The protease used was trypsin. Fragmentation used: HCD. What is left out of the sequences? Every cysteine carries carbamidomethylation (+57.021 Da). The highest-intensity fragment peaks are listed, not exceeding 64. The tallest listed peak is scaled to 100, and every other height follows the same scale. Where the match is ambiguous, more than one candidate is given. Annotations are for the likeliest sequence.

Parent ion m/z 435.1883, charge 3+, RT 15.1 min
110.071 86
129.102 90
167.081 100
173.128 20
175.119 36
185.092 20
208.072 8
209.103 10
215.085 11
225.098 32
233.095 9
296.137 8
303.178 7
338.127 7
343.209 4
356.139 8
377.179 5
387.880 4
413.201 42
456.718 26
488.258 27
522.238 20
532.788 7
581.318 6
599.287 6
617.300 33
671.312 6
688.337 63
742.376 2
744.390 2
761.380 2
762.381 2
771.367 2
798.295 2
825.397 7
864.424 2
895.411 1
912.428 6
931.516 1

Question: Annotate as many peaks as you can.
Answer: [(110.07, "imm(H)"), (175.12, "y1"), (209.10, "internal-HA"), (225.10, "internal-SH"), (233.10, "a2"), (296.14, "internal-SHA"), (303.18, "y2"), (338.13, "internal-MSH-18"), (356.14, "internal-MSH"), (413.20, "y7^2"), (456.72, "y8^2"), (488.26, "y4"), (522.24, "y9^2"), (599.29, "y5-18"), (617.30, "y5"), (671.31, "y6-17"), (688.34, "y6"), (798.30, "b7-18"), (825.40, "y7"), (912.43, "y8")]

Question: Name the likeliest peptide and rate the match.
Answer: EMMSHAEGQQR - 99%

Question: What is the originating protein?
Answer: Oxysterol-binding protein-related protein 11 (OSBPL11, Q9BXB4), residues 222 to 232.

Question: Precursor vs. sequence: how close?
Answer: Theoretical m/z = 435.1888, thus error = -1.1 ppm.